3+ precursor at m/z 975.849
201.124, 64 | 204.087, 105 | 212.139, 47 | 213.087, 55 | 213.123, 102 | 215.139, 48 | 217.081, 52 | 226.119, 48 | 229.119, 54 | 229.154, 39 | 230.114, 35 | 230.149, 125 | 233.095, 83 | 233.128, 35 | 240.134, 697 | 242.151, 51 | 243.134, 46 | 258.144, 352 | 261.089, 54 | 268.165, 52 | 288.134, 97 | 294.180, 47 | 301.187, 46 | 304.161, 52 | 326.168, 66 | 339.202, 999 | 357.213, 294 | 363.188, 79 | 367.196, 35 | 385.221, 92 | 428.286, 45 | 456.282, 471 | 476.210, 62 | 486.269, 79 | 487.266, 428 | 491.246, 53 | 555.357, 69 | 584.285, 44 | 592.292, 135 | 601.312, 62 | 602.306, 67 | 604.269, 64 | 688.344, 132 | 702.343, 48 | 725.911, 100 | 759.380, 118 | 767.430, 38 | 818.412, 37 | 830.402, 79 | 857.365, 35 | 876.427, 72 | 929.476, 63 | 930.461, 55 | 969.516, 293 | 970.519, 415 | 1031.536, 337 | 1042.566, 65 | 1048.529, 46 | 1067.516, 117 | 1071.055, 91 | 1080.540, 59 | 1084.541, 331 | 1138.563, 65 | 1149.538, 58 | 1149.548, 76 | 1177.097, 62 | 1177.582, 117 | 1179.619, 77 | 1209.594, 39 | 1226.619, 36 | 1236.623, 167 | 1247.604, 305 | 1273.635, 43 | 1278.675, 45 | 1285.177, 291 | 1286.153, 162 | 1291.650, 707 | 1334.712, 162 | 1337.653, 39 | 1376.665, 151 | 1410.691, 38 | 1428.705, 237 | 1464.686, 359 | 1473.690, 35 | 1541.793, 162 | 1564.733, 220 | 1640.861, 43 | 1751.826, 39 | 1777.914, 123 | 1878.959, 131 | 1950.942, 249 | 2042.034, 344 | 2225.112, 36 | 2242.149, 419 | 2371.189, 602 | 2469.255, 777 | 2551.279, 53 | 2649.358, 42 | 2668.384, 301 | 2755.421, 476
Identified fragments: 363.188 y3+ +SEK, 491.246 y4+ +Q, 592.292 y5+ +T, 1031.536 y9+, 1291.650 y11+ +PY, 1428.705 y12+ +H, 1541.793 y13+ +L, 1640.861 y14+ +V, 1777.914 y15+ +H, 1878.959 y16+ +T, 2042.034 y17+ +Y, 1071.055 y18++ +V, 2242.149 y19+ +T, 2371.189 y20+ +E, 1285.177 y22++ +VV, 2668.384 y23+ +V, 1334.712 y23++, 2755.421 y24+ +S, 258.144 b2+ +[Carbamidomethyl]-IS, 357.213 b3+ +V, 456.282 b4+ +V, 288.134 y5-NH3++, 688.344 y6-NH3+, 1177.582 y10-NH3+, 1273.635 y11-H2O+, 1410.691 y12-H2O+, 2225.112 y19-NH3+, 1177.097 y20-H2O++, 1226.619 y21-H2O++, 240.134 b2-H2O+, 339.202 b3-H2O+, 767.430 b7-H2O+, 230.149 a2+, 428.286 a4+, 201.124 internal TV, 215.139 internal IT, 217.081 internal SE, 229.119 internal VE, 230.114 internal TQ, 242.151 internal QI
Possible identities:
1. [Carbamidomethyl]-ISVVVETVYTHVLHPYPTQITQSEK	85%
Modified residues: carbamidomethylation on the N-terminus
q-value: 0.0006

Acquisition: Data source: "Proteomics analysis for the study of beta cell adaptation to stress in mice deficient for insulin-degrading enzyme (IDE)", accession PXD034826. The sample originates from Mus musculus. Conditions of this sample: strain: NOD; material: pancreatic islets. Proteins were proteolysed with trypsin. Note that the instrument was timsTOF. Note that fragments of known charge are reported as if singly charged.